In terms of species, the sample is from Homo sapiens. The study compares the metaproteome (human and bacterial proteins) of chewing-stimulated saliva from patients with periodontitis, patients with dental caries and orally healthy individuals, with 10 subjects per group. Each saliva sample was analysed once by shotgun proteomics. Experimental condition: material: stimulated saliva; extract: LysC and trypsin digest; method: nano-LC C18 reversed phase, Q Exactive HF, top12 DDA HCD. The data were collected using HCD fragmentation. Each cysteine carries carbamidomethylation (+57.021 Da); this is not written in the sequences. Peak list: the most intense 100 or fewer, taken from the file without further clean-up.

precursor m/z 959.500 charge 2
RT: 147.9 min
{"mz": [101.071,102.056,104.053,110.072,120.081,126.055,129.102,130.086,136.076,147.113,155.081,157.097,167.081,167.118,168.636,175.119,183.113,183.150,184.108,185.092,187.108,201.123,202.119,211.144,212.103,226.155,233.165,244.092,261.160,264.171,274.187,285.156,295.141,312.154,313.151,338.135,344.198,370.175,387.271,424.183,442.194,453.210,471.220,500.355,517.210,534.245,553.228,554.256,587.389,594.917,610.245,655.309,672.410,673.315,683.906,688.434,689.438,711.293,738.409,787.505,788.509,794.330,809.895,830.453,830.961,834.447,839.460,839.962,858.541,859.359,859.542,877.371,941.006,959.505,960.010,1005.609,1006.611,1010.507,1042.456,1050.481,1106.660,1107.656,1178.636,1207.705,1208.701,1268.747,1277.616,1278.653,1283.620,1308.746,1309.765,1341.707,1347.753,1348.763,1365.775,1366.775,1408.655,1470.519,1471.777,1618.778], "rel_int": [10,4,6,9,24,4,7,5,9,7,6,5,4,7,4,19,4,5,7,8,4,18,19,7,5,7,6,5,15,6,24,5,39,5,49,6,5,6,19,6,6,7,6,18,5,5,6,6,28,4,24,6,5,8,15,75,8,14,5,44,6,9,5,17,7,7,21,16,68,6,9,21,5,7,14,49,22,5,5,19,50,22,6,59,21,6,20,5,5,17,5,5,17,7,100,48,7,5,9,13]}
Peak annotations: y2 +RV at 274.187, y3 +L at 387.271, y4 +I at 500.355, y5 +S at 587.389, y6 +T at 688.434, y7 +V at 787.505, y8 +A at 858.541, y9 +F at 1005.609, y10 +T at 1106.660, y11 +T at 1207.705, y12 +T at 1308.746, y13 +G at 1365.775, y16++ +PSQ at 839.460, b3 +[Gln->pyro-Glu]-QEP at 338.135, b5 +SQ at 553.228, b6 +G at 610.245, b7 +T at 711.293, y13-H2O at 1347.753, y14-H2O++ at 738.409, y16-H2O++ at 830.453, b8-H2O at 794.330, b10-H2O at 1042.456, parent++ at 959.505, internal-PS-CO at 157.097, internal-PS-H2O at 167.081, internal-VT-H2O at 183.113, internal-PS at 185.092, internal-VT at 201.123, internal-PSQ-H2O at 295.141, internal-PSQ at 313.151, internal-PSQG at 370.175, internal-EPSQ at 442.194, internal-PSQGT at 471.220, imm(Q) at 101.071, imm(E) at 102.056, imm(F) at 120.081, y6 M+1 at 689.438, y7 M+1 at 788.509, y16-H2O++ M+1 at 830.961, y16++ M+1 at 839.962, y8 M+1 at 859.542, parent++ M+1 at 960.010, y9 M+1 at 1006.611, y10 M+1 at 1107.656, y11 M+1 at 1208.701, y13-H2O M+1 at 1348.763, y13 M+1 at 1366.775
Best candidate: [Gln->pyro-Glu]-QEPSQGTTTFAVTSILRV
Match confidence: 99%
Molecular formula: C84H136N22O29; Backbone bonds with an ion: 14 of 17; Source protein: Immunoglobulin heavy constant alpha 1 (IGHA1, P01876); Taxon: Homo sapiens; Measured neutral mass: 1916.985 Da; Order taken from the database: Q1-E2, S4-Q5, R17-V18